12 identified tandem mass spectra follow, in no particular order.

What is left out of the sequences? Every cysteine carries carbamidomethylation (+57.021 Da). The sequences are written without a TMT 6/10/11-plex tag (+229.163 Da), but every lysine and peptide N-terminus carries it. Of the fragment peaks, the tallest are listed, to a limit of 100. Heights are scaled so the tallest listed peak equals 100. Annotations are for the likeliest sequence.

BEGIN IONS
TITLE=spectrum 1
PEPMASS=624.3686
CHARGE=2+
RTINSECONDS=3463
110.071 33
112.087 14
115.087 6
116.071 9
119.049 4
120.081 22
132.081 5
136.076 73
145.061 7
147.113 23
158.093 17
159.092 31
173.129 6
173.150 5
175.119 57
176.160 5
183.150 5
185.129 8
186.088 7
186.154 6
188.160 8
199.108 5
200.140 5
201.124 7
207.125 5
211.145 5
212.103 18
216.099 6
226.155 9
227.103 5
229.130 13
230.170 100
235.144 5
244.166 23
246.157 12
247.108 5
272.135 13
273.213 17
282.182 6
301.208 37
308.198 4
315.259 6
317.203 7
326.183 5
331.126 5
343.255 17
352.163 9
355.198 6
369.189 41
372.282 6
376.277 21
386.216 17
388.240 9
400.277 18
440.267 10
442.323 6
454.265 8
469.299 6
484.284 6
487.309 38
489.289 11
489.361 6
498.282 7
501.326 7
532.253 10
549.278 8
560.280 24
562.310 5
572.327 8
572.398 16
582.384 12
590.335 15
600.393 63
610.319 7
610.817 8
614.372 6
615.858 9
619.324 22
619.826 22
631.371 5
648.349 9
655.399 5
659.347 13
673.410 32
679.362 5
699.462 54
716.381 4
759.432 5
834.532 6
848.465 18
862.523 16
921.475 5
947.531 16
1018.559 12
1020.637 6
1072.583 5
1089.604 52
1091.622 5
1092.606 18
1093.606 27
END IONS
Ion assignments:
175.12 → y1+ +R
386.22 → y3+ +PN
549.28 → y4+ +Y
648.35 → y5+ +V
848.47 → y7+ +SI
947.53 → y8+ +V
301.21 → b1+ +A
400.28 → b2+ +V
487.31 → b3+ +S
600.39 → b4+ +I
699.46 → b5+ +V
862.52 → b6+ +Y
158.09 → y1-NH3+
272.14 → y2-NH3+
369.19 → y3-NH3+
532.25 → y4-NH3+
469.30 → b3-H2O+
582.38 → b4-H2O+
273.21 → a1+
372.28 → a2+
572.40 → a4+
834.53 → a6+
615.86 → p-NH3++
112.09 → R-NH3 immonium
136.08 → Y immonium
230.17 → intact tag
Leading candidate: AVSIVYPNR
Estimated probability: 99%
Formula: C54[13C]4H95N14[15N]O15
Calculated mass: 1246.7237 Da
Error: -0.8 ppm
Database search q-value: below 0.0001
Protein match: Eukaryotic translation initiation factor 3 subunit A (eIF3a, Q9VN25)
Protein positions: 536-544

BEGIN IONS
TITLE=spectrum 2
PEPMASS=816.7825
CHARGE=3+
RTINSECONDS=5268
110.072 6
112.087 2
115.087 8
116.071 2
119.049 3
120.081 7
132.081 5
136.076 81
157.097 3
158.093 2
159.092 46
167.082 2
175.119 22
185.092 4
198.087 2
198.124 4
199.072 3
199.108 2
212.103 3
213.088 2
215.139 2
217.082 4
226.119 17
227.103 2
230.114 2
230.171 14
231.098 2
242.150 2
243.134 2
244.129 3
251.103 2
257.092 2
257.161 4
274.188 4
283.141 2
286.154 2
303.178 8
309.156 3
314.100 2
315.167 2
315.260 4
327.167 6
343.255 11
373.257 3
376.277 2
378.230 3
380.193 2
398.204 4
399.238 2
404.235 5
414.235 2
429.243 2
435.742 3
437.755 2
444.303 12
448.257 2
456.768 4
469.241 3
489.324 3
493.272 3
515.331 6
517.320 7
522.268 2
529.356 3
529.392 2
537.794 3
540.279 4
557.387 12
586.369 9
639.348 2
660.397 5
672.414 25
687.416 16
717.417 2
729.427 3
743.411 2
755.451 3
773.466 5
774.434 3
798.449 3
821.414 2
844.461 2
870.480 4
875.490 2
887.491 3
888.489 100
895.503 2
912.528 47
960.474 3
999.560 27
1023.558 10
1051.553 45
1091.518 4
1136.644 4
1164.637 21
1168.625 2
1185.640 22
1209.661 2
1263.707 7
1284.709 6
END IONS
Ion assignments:
175.12 → y1+ +R
274.19 → y2+ +V
373.26 → y3+ +V
515.33 → y5+ +AA
586.37 → y6+ +A
687.42 → y7+ +T
912.53 → y9+ +PQ
456.77 → y9++
999.56 → y10+ +S
1185.64 → y11+ +W
1284.71 → y12+ +V
343.26 → b1+ +L
444.30 → b2+ +T
557.39 → b3+ +I
672.41 → b4+ +D
773.47 → b5+ +T
888.49 → b6+ +D
1051.55 → b7+ +Y
1164.64 → b8+ +L
1263.71 → b9+ +V
158.09 → y1-NH3+
257.16 → y2-NH3+
798.45 → y8-NH3+
399.24 → y8-H2O++
895.50 → y9-NH3+
448.26 → y9-NH3++
755.45 → b5-H2O+
870.48 → b6-H2O+
315.26 → a1+
529.39 → a3+
1023.56 → a7+
1136.64 → a8+
157.10 → internal SP-CO
167.08 → internal SP-H2O
185.09 → internal SP
198.12 → internal PQ-CO
199.07 → internal DT-H2O
212.10 → internal QT-H2O
215.14 → internal TI
217.08 → internal DT
226.12 → internal PQ
230.11 → internal QT
242.15 → internal AAV
244.13 → internal TAA
286.15 → internal VW
309.16 → internal PQT-H2O
315.17 → internal TAAA
327.17 → internal PQT
398.20 → internal PQTA
469.24 → internal PQTAA
540.28 → internal PQTAAA
112.09 → R-NH3 immonium
136.08 → Y immonium
159.09 → W immonium
230.17 → intact tag
Leading candidate: LTIDTDYLVWSPQTAAAVVR
Estimated probability: 99%
Formula: C109[13C]4H179N26[15N]O33
Calculated mass: 2447.3263 Da
Error: -0.3 ppm
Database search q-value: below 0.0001
Protein match: Histone acetyltransferase MOF (mof, O02193)
Protein positions: 802-821

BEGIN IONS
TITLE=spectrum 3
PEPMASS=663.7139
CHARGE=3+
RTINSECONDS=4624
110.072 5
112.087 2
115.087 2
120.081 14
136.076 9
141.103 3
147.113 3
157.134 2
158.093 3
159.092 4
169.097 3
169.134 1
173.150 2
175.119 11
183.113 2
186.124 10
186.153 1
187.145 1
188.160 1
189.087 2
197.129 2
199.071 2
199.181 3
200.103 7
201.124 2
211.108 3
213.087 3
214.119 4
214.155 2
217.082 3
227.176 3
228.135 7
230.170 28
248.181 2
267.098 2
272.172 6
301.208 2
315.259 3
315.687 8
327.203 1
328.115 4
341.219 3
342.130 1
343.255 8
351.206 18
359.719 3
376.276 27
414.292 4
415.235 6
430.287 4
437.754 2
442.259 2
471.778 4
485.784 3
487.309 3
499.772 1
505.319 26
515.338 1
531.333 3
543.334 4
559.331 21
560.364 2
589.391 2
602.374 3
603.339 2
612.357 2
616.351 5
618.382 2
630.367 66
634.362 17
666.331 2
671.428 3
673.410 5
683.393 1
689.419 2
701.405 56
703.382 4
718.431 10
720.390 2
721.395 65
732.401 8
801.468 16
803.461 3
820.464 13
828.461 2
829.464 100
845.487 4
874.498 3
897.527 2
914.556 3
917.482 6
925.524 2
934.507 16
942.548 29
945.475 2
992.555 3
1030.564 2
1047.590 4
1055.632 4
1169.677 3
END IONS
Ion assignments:
376.28 → y1+ +K
505.32 → y2+ +E
634.36 → y3+ +E
721.40 → y4+ +S
820.46 → y5+ +V
934.51 → y6+ +N
1047.59 → y7+ +L
343.26 → b1+ +L
430.29 → b2+ +S
559.33 → b3+ +E
630.37 → b4+ +A
701.41 → b5+ +A
829.46 → b6+ +Q
942.55 → b7+ +L
1055.63 → b8+ +L
1169.68 → b9+ +N
487.31 → y2-H2O+
616.35 → y3-H2O+
703.38 → y4-H2O+
917.48 → y6-NH3+
1030.56 → y7-NH3+
612.36 → b4-H2O+
683.39 → b5-H2O+
925.52 → b7-NH3+
315.26 → a1+
531.33 → a3+
602.37 → a4+
673.41 → a5+
801.47 → a6+
914.56 → a7+
186.12 → internal NV-CO
189.09 → internal SE-CO
199.07 → internal SE-H2O
199.18 → internal LL-CO
200.10 → internal AQ
214.12 → internal NV
217.08 → internal SE
227.18 → internal LL
228.14 → internal LN
327.20 → internal LNV
341.22 → internal LLN
230.17 → intact tag
Leading candidate: LSEAAQLLNVSEEK
Estimated probability: 99%
Formula: C81[13C]8H151N19[15N]2O29
Calculated mass: 1988.1196 Da
Error: +0.2 ppm
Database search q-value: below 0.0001

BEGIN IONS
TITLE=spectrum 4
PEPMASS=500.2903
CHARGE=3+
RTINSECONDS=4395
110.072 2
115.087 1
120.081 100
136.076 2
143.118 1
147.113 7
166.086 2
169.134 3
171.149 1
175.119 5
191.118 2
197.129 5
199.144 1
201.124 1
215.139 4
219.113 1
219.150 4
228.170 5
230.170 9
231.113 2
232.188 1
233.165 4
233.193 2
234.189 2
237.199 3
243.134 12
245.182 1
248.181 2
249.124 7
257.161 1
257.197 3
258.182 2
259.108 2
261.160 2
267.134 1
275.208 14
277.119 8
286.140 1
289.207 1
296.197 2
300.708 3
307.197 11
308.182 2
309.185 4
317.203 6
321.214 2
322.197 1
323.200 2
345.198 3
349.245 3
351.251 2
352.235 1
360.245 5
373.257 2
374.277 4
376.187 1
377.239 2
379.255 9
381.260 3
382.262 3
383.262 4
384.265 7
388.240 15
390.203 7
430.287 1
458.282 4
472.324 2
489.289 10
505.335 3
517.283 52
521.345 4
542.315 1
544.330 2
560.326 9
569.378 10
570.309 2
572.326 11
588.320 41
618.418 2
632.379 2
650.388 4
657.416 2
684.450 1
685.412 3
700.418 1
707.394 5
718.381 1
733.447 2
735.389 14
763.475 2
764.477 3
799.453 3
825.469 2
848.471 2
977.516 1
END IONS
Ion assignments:
175.12 → y1+ +R
373.26 → y3+ +VV
472.32 → y4+ +V
569.38 → y5+ +P
700.42 → y6+ +M
345.20 → b1+ +D
458.28 → b2+ +L
572.33 → b3+ +N
685.41 → b4+ +L
799.45 → b5+ +N
257.16 → y2-NH3+
317.20 → a1+
430.29 → a2+
544.33 → a3+
657.42 → a4+
230.17 → intact tag
Leading candidate: DLNLNMPVVVR
Estimated probability: 90%
Formula: C63[13C]4H116N17[15N]O18S
Calculated mass: 1497.8540 Da
Error: -3.3 ppm
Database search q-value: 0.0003
Protein match: Succinate--CoA ligase [ADP-forming] subunit beta, mitochondrial (ScsbetaA, Q95U38)
Protein positions: 383-393

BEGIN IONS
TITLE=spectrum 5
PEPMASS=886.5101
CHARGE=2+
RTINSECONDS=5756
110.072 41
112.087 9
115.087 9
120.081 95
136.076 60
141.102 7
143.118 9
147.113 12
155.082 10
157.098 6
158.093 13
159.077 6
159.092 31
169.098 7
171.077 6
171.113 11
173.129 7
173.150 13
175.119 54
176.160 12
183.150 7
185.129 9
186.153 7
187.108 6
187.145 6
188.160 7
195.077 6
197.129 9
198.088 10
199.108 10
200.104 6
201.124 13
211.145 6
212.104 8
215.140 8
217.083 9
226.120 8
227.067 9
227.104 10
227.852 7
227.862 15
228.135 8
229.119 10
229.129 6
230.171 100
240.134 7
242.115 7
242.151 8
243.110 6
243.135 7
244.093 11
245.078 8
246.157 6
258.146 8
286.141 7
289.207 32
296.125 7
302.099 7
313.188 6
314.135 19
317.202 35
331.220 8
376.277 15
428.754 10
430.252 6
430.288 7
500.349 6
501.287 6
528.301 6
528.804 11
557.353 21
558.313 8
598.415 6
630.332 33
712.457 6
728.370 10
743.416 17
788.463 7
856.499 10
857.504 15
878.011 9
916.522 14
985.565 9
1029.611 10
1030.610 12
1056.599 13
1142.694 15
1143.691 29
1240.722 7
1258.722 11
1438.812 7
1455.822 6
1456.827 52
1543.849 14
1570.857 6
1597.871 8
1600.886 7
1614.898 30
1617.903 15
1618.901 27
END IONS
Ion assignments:
175.12 → y1+ +R
246.16 → y2+ +A
788.46 → y8+
916.52 → y9+ +Q
1029.61 → y10+ +L
1142.69 → y11+ +L
1455.82 → y14+ +PTD
317.20 → b1+ +S
630.33 → b4+ +PTD
743.42 → b5+ +L
856.50 → b6+ +L
158.09 → y1-NH3+
229.13 → y2-NH3+
289.21 → a1+
296.13 → internal PTD-H2O
313.19 → internal LQA
314.14 → internal PTD
112.09 → R-NH3 immonium
230.17 → intact tag
1030.61 → y10+ isotope
Leading candidate: SPTDLLQALASTVAR
Estimated probability: 99%
Formula: C74[13C]4H135N20[15N]O25
Calculated mass: 1771.0043 Da
Error: +0.8 ppm
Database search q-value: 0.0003
Protein match: Small ribosomal subunit protein mS39 (Ptcd3, A1Z9A8)
Protein positions: 46-60

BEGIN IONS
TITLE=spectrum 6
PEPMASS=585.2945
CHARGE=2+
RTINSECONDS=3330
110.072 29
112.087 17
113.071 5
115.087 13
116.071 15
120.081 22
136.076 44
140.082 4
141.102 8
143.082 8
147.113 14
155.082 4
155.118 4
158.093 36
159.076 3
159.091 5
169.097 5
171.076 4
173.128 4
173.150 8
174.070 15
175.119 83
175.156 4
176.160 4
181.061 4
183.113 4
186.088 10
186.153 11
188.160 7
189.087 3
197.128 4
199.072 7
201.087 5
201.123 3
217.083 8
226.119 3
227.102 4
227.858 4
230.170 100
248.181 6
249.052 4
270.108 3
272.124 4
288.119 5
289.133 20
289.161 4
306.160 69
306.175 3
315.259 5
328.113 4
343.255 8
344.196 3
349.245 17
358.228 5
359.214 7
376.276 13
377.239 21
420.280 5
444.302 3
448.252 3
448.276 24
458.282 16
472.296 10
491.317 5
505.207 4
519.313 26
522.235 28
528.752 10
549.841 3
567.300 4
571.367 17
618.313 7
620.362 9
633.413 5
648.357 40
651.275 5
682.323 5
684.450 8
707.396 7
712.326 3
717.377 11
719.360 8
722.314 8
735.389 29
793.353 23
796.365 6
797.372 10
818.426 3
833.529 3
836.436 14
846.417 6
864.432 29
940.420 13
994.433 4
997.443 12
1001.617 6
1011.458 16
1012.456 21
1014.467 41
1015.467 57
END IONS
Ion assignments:
175.12 → y1+ +R
306.16 → y2+ +M
522.24 → y4+ +SE
651.28 → y5+ +E
722.31 → y6+ +A
793.35 → y7+ +A
377.24 → b1+ +F
448.28 → b2+ +A
519.31 → b3+ +A
648.36 → b4+ +E
735.39 → b5+ +S
864.43 → b6+ +E
158.09 → y1-NH3+
289.13 → y2-NH3+
505.21 → y4-NH3+
717.38 → b5-H2O+
846.42 → b6-H2O+
349.25 → a1+
420.28 → a2+
491.32 → a3+
620.36 → a4+
707.40 → a5+
836.44 → a6+
270.11 → internal AES-H2O
272.12 → internal AAE
288.12 → internal AES
112.09 → R-NH3 immonium
120.08 → F immonium
230.17 → intact tag
Leading candidate: FAAESEMR
Estimated probability: 99%
Formula: C47[13C]4H81N12[15N]O16S
Calculated mass: 1168.5749 Da
Error: -0.4 ppm
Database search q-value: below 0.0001
Protein match: DNA replication licensing factor Mcm2 (Mcm2, P49735)
Protein positions: 97-104

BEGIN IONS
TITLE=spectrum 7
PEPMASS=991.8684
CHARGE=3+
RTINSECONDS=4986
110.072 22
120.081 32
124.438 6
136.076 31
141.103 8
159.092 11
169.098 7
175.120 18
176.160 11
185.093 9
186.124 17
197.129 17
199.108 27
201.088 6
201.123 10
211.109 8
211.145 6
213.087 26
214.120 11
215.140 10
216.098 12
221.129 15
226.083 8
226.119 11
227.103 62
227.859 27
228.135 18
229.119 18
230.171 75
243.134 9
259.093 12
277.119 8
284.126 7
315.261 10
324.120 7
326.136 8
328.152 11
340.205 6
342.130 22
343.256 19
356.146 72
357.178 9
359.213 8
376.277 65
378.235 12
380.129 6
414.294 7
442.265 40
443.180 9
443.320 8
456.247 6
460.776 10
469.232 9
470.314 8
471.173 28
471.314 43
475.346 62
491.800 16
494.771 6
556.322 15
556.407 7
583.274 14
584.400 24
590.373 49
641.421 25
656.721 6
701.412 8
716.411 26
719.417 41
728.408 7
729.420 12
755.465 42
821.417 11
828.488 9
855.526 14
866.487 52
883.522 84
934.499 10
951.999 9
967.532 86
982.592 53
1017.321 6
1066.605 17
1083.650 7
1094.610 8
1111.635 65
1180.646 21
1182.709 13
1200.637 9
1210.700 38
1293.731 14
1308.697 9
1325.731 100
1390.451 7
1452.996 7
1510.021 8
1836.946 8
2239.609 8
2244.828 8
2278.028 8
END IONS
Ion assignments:
376.28 → y1+ +K
475.35 → y2+ +V
590.37 → y3+ +D
719.42 → y4+ +E
866.49 → y5+ +F
967.53 → y6+ +T
1066.61 → y7+ +V
1180.65 → y8+ +N
1293.73 → y9+ +I
343.26 → b1+ +I
471.31 → b2+ +Q
584.40 → b3+ +L
641.42 → b4+ +G
755.47 → b5+ +N
883.52 → b6+ +Q
982.59 → b7+ +V
1111.64 → b8+ +E
1210.70 → b9+ +V
1325.73 → b10+ +D
701.41 → y4-H2O+
1094.61 → b8-NH3+
1308.70 → b10-NH3+
315.26 → a1+
443.32 → a2+
556.41 → a3+
855.53 → a6+
1182.71 → a9+
185.09 → internal DP-CO
186.12 → internal NV-CO
199.11 → internal PE-CO
201.12 → internal VT
211.11 → internal VE-H2O
213.09 → internal DP
214.12 → internal NV
215.14 → internal EI-CO
227.10 → internal PE
228.14 → internal QV
229.12 → internal VE
243.13 → internal EI
259.09 → internal EE
277.12 → internal FE
324.12 → internal DPE-H2O
342.13 → internal DPE
356.15 → internal PEE
357.18 → internal QVE
456.25 → internal QVEV
469.23 → internal PEEI
471.17 → internal DPEE
583.27 → internal PEEIN
120.08 → F immonium
230.17 → intact tag
Leading candidate: IQLGNQVEVDPEEINVTFEDVK
Estimated probability: 99%
Formula: C126[13C]8H215N29[15N]2O44
Calculated mass: 2972.5748 Da
Error: +2.9 ppm
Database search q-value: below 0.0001
Protein match: ATP-dependent zinc metalloprotease YME1L (YME1L, F3YDF1)
Protein positions: 286-307

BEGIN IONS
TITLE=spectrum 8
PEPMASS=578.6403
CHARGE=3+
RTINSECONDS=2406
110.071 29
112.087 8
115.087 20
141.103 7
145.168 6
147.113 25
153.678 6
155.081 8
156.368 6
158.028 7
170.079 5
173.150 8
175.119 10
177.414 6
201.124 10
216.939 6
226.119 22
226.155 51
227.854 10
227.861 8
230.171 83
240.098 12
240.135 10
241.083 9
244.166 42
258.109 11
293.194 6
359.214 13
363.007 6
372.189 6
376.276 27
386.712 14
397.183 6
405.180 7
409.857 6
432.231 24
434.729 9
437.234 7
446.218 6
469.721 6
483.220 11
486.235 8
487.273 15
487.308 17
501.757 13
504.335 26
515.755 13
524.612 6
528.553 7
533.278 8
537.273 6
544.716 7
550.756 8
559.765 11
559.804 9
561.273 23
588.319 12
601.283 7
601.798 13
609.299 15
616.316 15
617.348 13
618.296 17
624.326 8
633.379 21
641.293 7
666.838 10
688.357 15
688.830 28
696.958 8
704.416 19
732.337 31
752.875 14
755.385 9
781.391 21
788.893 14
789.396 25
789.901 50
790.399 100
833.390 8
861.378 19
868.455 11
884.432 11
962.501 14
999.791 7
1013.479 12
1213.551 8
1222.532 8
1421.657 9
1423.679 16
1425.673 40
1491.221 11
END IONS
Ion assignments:
376.28 → y1+ +K
504.34 → y2+ +Q
633.38 → y3+ +E
704.42 → y4+ +A
962.50 → y6+ +EE
559.80 → y7++ +R
624.33 → y8++ +E
688.36 → y9++ +Q
359.21 → b1+ +E
487.27 → b2+ +Q
616.32 → b3+ +E
386.71 → b4++ +R
515.76 → b6++ +EE
487.31 → y2-NH3+
755.39 → b4-NH3+
884.43 → b5-NH3+
1013.48 → b6-NH3+
1213.55 → b8-NH3+
588.32 → a3+
112.09 → R-NH3 immonium
230.17 → intact tag
Leading candidate: EQEREEAEQK
Estimated probability: 99%
Formula: C66[13C]8H122N18[15N]2O27
Calculated mass: 1732.8997 Da
Error: -0.4 ppm
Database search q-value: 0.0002

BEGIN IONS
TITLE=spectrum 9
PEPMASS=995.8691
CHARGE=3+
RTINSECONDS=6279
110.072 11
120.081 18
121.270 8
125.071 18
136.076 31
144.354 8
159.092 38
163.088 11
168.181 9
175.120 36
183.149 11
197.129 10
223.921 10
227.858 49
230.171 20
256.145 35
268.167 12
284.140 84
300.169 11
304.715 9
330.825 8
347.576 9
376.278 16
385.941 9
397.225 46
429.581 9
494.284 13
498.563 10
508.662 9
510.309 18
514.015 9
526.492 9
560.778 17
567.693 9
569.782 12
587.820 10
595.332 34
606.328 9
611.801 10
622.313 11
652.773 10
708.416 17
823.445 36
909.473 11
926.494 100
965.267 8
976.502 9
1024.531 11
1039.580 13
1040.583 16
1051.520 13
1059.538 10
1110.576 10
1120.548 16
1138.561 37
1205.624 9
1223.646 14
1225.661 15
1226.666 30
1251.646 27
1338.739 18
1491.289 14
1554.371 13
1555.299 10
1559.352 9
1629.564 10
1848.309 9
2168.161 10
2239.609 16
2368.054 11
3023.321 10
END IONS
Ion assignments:
175.12 → y1+ +R
926.49 → y8+
1039.58 → y9+ +L
1225.66 → y10+ +W
1338.74 → y11+ +L
494.28 → b2+ +TY
595.33 → b3+ +T
708.42 → b4+ +I
823.45 → b5+ +D
1051.52 → b7+ +NN
1138.56 → b8+ +S
1251.65 → b9+ +I
909.47 → y8-NH3+
1120.55 → b8-H2O+
1223.65 → a9+
397.23 → internal IPW
510.31 → internal IPWI
136.08 → Y immonium
159.09 → W immonium
230.17 → intact tag
1040.58 → y9+ isotope
Leading candidate: TYTIDNNSIPWILWLPPLTEVDR
Estimated probability: 99%
Formula: C137[13C]4H214N31[15N]O39
Calculated mass: 2984.5850 Da
Error: +0.1 ppm
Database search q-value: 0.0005
Protein match: IP09589p (Dmel\CG14695, Q9VGV0)
Protein positions: 6-28

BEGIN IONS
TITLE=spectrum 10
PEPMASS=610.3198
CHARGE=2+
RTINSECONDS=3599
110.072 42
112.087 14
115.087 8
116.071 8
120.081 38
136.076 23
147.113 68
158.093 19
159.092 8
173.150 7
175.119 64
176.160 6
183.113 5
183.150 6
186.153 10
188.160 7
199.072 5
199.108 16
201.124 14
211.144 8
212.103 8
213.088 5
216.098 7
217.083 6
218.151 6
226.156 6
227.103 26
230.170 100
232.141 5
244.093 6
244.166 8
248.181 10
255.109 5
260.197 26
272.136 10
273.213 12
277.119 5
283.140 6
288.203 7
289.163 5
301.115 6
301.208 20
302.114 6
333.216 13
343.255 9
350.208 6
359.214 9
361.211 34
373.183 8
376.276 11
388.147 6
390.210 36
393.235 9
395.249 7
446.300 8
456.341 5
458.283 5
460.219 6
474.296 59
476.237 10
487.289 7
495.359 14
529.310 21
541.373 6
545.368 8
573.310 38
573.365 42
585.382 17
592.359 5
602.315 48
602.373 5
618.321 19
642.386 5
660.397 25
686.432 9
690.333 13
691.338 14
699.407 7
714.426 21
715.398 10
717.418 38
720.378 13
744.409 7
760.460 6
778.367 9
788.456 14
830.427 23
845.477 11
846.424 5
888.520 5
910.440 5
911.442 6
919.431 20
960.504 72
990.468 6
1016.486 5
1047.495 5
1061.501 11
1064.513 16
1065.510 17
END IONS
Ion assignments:
175.12 → y1+ +R
289.16 → y2+ +N
390.21 → y3+ +T
618.32 → y5+ +ID
919.43 → y7+ +WD
460.22 → y7++
301.21 → b1+ +A
487.29 → b2+ +W
602.32 → b3+ +D
715.40 → b4+ +I
830.43 → b5+ +D
158.09 → y1-NH3+
272.14 → y2-NH3+
373.18 → y3-NH3+
273.21 → a1+
112.09 → R-NH3 immonium
159.09 → W immonium
230.17 → intact tag
Leading candidate: AWDIDTNR
Estimated probability: 99%
Formula: C50[13C]4H83N14[15N]O17
Calculated mass: 1218.6196 Da
Error: +4.5 ppm
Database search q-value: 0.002

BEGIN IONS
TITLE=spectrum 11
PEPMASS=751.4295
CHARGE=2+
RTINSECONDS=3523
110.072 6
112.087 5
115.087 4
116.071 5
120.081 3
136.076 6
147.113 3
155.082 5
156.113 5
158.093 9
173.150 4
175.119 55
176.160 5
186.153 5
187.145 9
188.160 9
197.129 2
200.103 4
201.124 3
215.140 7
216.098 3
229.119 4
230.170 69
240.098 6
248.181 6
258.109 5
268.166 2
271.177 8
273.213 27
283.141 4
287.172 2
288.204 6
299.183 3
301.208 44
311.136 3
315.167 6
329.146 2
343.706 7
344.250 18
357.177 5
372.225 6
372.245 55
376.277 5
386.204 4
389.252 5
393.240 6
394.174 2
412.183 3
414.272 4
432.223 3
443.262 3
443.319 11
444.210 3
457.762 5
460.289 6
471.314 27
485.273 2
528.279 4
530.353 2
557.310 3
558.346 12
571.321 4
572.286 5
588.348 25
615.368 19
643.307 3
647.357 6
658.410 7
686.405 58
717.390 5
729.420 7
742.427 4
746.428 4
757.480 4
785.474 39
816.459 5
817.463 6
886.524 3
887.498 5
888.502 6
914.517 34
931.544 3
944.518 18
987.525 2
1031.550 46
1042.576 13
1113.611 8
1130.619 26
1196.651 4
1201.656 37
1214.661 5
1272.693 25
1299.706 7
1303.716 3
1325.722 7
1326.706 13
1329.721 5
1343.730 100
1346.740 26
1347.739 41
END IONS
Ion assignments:
175.12 → y1+ +R
288.20 → y2+ +L
389.25 → y3+ +T
460.29 → y4+ +A
588.35 → y5+ +Q
717.39 → y6+ +E
816.46 → y7+ +V
887.50 → y8+ +A
944.52 → y9+ +G
1031.55 → y10+ +S
1130.62 → y11+ +V
1201.66 → y12+ +A
301.21 → b1+ +A
372.25 → b2+ +A
471.31 → b3+ +V
558.35 → b4+ +S
615.37 → b5+ +G
686.41 → b6+ +A
785.47 → b7+ +V
914.52 → b8+ +E
1042.58 → b9+ +Q
1113.61 → b10+ +A
1214.66 → b11+ +T
158.09 → y1-NH3+
271.18 → y2-NH3+
372.23 → y3-NH3+
443.26 → y4-NH3+
571.32 → y5-NH3+
1196.65 → b11-H2O+
273.21 → a1+
344.25 → a2+
443.32 → a3+
530.35 → a4+
658.41 → a6+
757.48 → a7+
886.52 → a8+
742.43 → p-H2O++
187.15 → internal TL-CO
197.13 → internal TL-H2O
200.10 → internal QA
201.12 → internal VE-CO
215.14 → internal TL
216.10 → internal SGA
229.12 → internal VE
240.10 → internal EQ-H2O
258.11 → internal EQ
311.14 → internal EQA-H2O
315.17 → internal AVSG
329.15 → internal EQA
357.18 → internal VEQ
112.09 → R-NH3 immonium
230.17 → intact tag
Leading candidate: AAVSGAVEQATLR
Estimated probability: 99%
Formula: C61[13C]4H113N18[15N]O21
Calculated mass: 1500.8463 Da
Error: -1.2 ppm
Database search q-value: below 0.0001
Protein match: Pyrroline-5-carboxylate reductase (P5cr-2, Q9VEJ3)
Protein positions: 252-264

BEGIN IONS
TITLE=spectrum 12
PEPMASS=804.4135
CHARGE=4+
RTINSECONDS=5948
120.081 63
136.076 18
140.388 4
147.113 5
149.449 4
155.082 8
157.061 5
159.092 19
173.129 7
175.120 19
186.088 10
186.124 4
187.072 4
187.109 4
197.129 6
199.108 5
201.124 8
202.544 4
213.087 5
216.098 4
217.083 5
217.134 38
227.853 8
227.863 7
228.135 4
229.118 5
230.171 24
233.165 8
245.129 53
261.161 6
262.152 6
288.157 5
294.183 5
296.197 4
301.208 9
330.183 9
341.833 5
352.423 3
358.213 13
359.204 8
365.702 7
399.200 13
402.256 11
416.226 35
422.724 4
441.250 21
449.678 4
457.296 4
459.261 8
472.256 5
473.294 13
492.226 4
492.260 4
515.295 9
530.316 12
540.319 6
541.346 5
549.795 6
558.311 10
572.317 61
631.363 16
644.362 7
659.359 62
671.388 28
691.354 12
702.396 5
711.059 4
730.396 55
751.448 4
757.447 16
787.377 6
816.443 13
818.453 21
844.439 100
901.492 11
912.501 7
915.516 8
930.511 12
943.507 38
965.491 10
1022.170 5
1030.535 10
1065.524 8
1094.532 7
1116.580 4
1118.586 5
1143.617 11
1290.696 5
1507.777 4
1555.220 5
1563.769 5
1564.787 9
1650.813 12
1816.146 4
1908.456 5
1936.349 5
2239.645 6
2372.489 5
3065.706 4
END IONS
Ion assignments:
175.12 → y1+ +R
262.15 → y2+ +S
359.20 → y3+ +P
416.23 → y4+ +G
515.30 → y5+ +V
572.32 → y6+ +G
671.39 → y7+ +V
818.45 → y8+ +F
965.49 → y9+ +M(ox)
1094.53 → y10+ +E
301.21 → b1+ +A
402.26 → b2+ +T
473.29 → b3+ +A
530.32 → b4+ +G
659.36 → b5+ +E
730.40 → b6+ +A
844.44 → b7+ +N
943.51 → b8+ +V
399.20 → y4-NH3+
901.49 → y9-CH4SO+
1030.54 → y10-CH4SO+
1143.62 → y11-CH4SO+
1290.70 → y12-CH4SO+
1650.81 → y16-CH4SO+
631.36 → a5+
702.40 → a6+
816.44 → a7+
915.52 → a8+
155.08 → internal GP
173.13 → internal TV-CO
186.09 → internal AN
187.07 → internal GE
187.11 → internal VS
197.13 → internal VP
201.12 → internal TV
217.08 → internal SE
217.13 → internal PF-CO
233.17 → internal FI-CO
245.13 → internal PF
261.16 → internal FI
288.16 → internal TVS
358.21 → internal PFI
459.26 → internal PFIT
120.08 → F immonium
230.17 → intact tag
Leading candidate: ATAGEANVPFITVSGSEFLEM(ox)FVGVGPSR
Estimated probability: 99%
Formula: C141[13C]4H225N34[15N]O45S
Calculated mass: 3213.6219 Da
Error: +0.9 ppm
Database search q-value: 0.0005
Protein match: AFG3 like matrix AAA peptidase subunit 2, isoform A (Afg3l2, Q8T4G5)
Protein positions: 380-408

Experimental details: Species of origin: Drosophila melanogaster. enzyme=trypsin. The fragmentation method was HCD.